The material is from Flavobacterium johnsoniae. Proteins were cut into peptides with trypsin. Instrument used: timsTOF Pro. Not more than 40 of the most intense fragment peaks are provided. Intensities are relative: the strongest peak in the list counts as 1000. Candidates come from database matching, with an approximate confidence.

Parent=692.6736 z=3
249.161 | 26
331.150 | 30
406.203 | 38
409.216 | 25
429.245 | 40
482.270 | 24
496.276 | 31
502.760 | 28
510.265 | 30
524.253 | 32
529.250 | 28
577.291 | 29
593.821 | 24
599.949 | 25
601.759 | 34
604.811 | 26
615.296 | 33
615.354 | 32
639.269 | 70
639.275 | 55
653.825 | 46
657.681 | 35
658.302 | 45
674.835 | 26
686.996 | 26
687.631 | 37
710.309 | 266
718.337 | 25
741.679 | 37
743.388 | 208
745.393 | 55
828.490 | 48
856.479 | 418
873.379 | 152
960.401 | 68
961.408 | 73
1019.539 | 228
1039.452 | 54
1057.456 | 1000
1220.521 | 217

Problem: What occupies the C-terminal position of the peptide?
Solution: Arginine, written R.

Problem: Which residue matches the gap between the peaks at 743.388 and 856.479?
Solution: The residue matching the gap of 113.091 is leucine or isoleucine (L/I), residue mass 113.084.

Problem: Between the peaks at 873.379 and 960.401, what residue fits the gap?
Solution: The residue matching the gap of 87.022 is serine (S), residue mass 87.032.

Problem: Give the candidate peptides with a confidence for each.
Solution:
#1 IKGDTVEIYPSYADDAYR (prob. 0.99)

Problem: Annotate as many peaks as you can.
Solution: {"409.216": "y(3)", "510.265": "b(9)²⁺", "524.253": "y(4)", "601.759": "y(10)-H2O²⁺", "639.275": "y(5)", "658.302": "y(11)-H2O²⁺", "674.835": "b(12)-H2O²⁺", "686.996": "parent-NH3³⁺", "710.309": "y(6)", "743.388": "b(7)", "856.479": "b(8)", "873.379": "y(7)", "960.401": "y(8)", "961.408": "y(8) iso1", "1019.539": "b(9)", "1039.452": "y(9)-H2O", "1057.456": "y(9)", "1220.521": "y(10)"}

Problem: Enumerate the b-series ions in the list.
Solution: b7, b8 and b9.

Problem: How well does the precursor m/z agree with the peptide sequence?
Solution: Error in ppm: +6.8 (calculated m/z 692.6689).